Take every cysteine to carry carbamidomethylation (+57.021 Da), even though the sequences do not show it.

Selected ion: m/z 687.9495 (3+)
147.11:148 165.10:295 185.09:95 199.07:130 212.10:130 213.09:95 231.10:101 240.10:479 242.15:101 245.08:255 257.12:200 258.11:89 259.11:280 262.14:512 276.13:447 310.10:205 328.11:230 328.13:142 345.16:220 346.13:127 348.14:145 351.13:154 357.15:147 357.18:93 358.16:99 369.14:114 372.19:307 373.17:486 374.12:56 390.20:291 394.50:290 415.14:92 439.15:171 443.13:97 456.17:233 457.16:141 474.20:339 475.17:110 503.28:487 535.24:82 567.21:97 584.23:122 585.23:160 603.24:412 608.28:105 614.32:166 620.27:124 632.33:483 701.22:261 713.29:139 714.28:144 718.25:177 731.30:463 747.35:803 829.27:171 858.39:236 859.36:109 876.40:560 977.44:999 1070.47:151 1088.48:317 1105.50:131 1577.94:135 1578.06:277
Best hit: FQS(+79.97)EEQQQTEDELQDK (0.99)
Molecular formula: C81H125N22O39P; Error: +2.7 ppm; Backbone bonds with an ion: 13 of 15; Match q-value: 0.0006; Species: Bos taurus; Neutral mass: 2060.827 Da; Order not shown by the fragments: F1-Q2
Ions assigned: 147.11 [y1], 213.09 [internal TE-H2O], 231.10 [internal TE], 240.10 [internal EQ-H2O], 242.15 [internal LQ], 245.08 [internal ED], 257.12 [internal QQ], 258.11 [internal EQ], 259.11 [b2-NH3], 262.14 [y2], 276.13 [b2], 328.11 [internal TED-H2O], 345.16 [b3-H3PO4], 346.13 [internal TED], 357.18 [internal LQD], 358.16 [internal DEL], 372.19 [y3-H2O], 373.17 [y3-NH3], 374.12 [internal EDE], 390.20 [y3], 415.14 [a3], 443.13 [b3], 474.20 [b4-H3PO4], 475.17 [internal TEDE], 503.28 [y4], 603.24 [b5-H3PO4], 608.28 [y10-H2O++], 614.32 [y5-H2O], 632.33 [y5], 701.22 [b5], 731.30 [b6-H3PO4], 747.35 [y6], 829.27 [b6], 858.39 [y7-H2O], 859.36 [b7-H3PO4], 876.40 [y7], 977.44 [y8], 1088.48 [b9-H3PO4], 1105.50 [y9]

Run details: The sample under study is from Homo sapiens. Peptides were produced with trypsin as the protease. MS/MS on Q Exactive HF, fragmentation by HCD.